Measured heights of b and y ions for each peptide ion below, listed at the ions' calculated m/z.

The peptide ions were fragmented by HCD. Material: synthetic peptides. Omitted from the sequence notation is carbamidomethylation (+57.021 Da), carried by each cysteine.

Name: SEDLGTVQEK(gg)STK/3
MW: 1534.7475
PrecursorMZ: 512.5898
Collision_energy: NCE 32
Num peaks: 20
147.113 15 y1
217.082 67 b2
248.160 10 y2
332.109 62 b3
335.193 31 y3
417.719 5 y6++
445.193 5 b4
467.254 11 y7++
502.214 5 b5
517.777 7 y8++
546.288 19 y9++
577.330 44 y4
602.830 8 y10++
603.262 12 b6
660.344 8 y11++
706.373 74 y5
834.432 100 y6
933.500 41 y7
1034.548 15 y8
1091.569 35 y9

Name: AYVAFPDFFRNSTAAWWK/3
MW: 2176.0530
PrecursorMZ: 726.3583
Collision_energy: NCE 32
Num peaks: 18
147.113 17 y1
235.108 97 b2
333.192 43 y2
334.176 45 b3
405.213 14 b4
425.216 1 y7++
519.271 13 y3
552.282 2 b5
590.309 7 y4
633.823 2 y10++
661.346 2 y5
707.357 19 y11++
764.870 2 y12++
813.397 100 y13++
886.931 53 y14++
922.449 73 y15++
922.941 88 b16++
971.984 42 y16++

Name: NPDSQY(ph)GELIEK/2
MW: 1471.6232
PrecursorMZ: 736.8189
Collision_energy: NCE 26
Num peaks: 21
147.113 13 y1
212.103 17 b2
276.155 25 y2
327.130 5 b3
389.239 13 y3
414.162 5 b4
502.324 10 y4
530.242 2 y8++
542.221 3 b5
573.758 6 y9++
631.271 6 y10++
679.797 100 y11++
688.388 18 y6
931.417 26 y7
971.314 3 b8
1059.476 8 y8
1084.398 7 b9
1146.508 44 y9
1197.482 8 b10
1261.535 17 y10
1326.525 3 b11

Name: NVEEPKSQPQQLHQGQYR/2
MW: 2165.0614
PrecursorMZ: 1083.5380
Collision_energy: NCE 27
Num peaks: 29
175.119 6 y1
214.119 9 b2
338.182 3 y2
343.161 7 b3
466.241 2 y3
472.204 7 b4
523.262 11 y4
651.321 11 y5
697.352 2 b6
735.366 3 y12++
784.384 7 b7
788.380 16 y6
847.940 100 y14++
901.464 7 y7
912.442 41 b8
976.982 17 y16++
1026.516 5 y17++
1029.522 5 y8
1137.553 2 b10
1157.581 1 y9
1254.634 43 y10
1265.612 2 b11
1378.696 2 b12
1382.692 6 y11
1469.724 10 y12
1515.755 3 b13
1597.819 2 y13
1643.814 2 b14
1694.872 7 y14

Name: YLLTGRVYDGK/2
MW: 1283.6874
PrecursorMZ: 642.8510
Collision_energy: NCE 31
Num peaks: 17
147.113 56 y1
204.134 80 y2
277.155 81 b2
319.161 14 y3
390.239 8 b3
448.235 9 y8++
482.225 8 y4
504.777 39 y9++
561.319 23 y10++
704.409 8 b6
794.416 33 y7
895.463 73 y8
966.541 11 b8
1008.547 100 y9
1081.568 55 b9
1121.631 12 y10
1138.589 11 b10

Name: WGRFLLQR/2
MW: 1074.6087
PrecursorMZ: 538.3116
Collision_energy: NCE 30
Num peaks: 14
175.119 100 y1
244.108 3 b2
303.178 11 y2
387.227 7 b6++
400.209 20 b3
416.262 12 y3
416.761 7 y6++
445.272 10 y7++
451.256 7 b7++
547.278 3 b4
660.362 14 b5
676.414 46 y5
773.446 31 b6
901.504 56 b7

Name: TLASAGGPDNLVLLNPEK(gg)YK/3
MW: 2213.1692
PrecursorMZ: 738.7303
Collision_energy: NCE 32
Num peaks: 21
147.113 13 y1
215.139 78 b2
286.176 18 b3
310.176 9 y2
373.208 7 b4
389.708 10 y5++
552.314 18 y3
681.357 13 y4
778.409 100 y5
828.951 13 y13++
857.462 10 y14++
884.411 18 b10
885.973 6 y15++
892.452 71 y6
997.495 31 b11
1000.526 8 y18++
1005.536 48 y7
1096.563 11 b12
1118.620 75 y8
1217.689 39 y9
1330.773 10 y10

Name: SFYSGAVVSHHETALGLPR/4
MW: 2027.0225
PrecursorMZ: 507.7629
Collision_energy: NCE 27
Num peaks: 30
175.119 6 y1
235.108 56 b2
272.172 16 y2
278.184 8 y5++
385.256 5 y3
398.171 4 b3
442.277 75 y4
468.218 4 b13+++
472.597 7 y13+++
497.277 14 y9++
515.283 20 y15+++
544.294 42 y16+++
555.361 21 y5
565.807 14 y10++
598.648 96 y17+++
609.323 46 y11++
613.262 5 b6
626.398 8 y6
647.671 5 y18+++
658.857 81 y12++
708.391 45 y13++
727.446 11 y7
737.341 14 b14++
743.910 13 y14++
772.421 100 y15++
793.884 4 b15++
815.937 69 y16++
822.394 6 b16++
856.489 6 y8
993.548 9 y9

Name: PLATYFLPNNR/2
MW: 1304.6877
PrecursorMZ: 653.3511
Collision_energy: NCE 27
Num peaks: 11
211.144 100 b2
282.181 65 b3
383.229 31 b4
500.258 89 y4
546.292 26 b5
613.342 28 y5
760.410 92 y6
923.473 44 y7
1024.521 70 y8
1095.558 86 y9
1208.642 24 y10

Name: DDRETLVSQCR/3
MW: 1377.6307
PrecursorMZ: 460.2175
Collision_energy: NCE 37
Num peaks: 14
175.119 53 y1
231.061 6 b2
275.624 3 y4++
335.150 15 y2
387.162 5 b3
463.208 18 y3
516.205 9 b4
550.240 100 y4
574.796 2 y9++
617.253 40 b5
649.309 31 y5
730.337 35 b6
762.393 3 y6
829.405 3 b7

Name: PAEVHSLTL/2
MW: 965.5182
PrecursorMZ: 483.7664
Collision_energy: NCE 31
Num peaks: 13
132.102 36 y1
169.097 31 b2
233.150 59 y2
267.637 56 b5++
298.140 24 b3
311.153 100 b6++
367.695 17 b7++
397.208 19 b4
418.219 28 b8++
534.267 22 b5
621.299 25 b6
798.436 14 y7
869.473 22 y8

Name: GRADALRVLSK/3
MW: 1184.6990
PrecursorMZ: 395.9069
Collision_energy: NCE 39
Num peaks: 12
147.113 23 y1
214.130 7 b2
234.145 10 y2
285.167 2 b3
347.229 2 y3
370.712 100 b7++
400.194 40 b4
420.246 14 b8++
471.231 25 b5
476.788 10 b9++
520.304 6 b10++
584.315 18 b6